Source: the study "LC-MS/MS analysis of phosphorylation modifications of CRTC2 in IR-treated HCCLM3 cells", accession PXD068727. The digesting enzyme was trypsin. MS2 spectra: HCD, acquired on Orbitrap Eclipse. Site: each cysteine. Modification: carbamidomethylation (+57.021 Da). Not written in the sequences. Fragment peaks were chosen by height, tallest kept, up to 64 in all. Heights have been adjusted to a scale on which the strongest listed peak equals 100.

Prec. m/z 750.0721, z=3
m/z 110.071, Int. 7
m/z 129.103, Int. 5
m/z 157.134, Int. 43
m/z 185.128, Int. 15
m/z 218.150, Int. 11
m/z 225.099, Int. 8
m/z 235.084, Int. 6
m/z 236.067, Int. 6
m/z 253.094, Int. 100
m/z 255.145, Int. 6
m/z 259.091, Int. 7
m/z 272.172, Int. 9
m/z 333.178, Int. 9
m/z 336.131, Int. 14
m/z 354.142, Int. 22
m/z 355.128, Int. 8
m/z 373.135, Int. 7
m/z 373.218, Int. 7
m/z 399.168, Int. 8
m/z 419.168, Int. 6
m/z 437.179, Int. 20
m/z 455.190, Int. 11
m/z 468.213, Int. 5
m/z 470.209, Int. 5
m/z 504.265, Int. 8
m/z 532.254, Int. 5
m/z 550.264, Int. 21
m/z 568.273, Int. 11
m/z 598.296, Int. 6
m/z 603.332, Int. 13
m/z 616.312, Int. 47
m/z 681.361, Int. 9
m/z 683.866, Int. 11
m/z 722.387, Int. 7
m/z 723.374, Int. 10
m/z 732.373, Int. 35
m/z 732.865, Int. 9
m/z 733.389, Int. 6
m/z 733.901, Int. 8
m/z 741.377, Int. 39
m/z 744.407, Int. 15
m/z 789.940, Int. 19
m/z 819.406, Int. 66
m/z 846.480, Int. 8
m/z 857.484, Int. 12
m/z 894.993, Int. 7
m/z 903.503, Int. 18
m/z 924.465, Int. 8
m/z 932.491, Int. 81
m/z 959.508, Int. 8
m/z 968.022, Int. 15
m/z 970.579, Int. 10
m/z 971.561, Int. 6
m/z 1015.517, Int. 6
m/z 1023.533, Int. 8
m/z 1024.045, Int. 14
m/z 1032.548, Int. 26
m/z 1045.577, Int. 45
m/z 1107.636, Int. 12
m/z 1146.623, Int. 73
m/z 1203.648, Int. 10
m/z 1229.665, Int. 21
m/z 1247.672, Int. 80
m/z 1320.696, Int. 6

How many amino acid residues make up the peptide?
19 amino acid residues.

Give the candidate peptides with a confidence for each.
AIEENLLDDKHLLKPWDAK
How sure: 0.99

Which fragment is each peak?
| m/z | ion |
|---|---|
| 616.312 | y5+ |
| 157.134 | a2+ |
| 1032.548 | y17++ |
| 789.940 | y13++ |
| 903.503 | y15++ |
| 185.128 | b2+ |
| 744.407 | y6+ |
| 968.022 | y16++ |
| 1024.045 | y17-NH3++ |
| 857.484 | y7+ |
| 1107.636 | y9+ |
| 218.150 | y2+ |
| 970.579 | y8+ |
| 333.178 | y3+ |
| 1023.533 | y17-H2O++ |
| 959.508 | y16-NH3++ |
| 355.128 | internal-EEN-H2O |
| 846.480 | y14++ |
| 399.168 | internal-PWD |
| 110.071 | Imm-H |
| 373.135 | internal-EEN |
| 894.993 | y15-NH3++ |
| 598.296 | y5-H2O+ |
| 733.389 | y12++ |
| 129.103 | y1-H2O+ |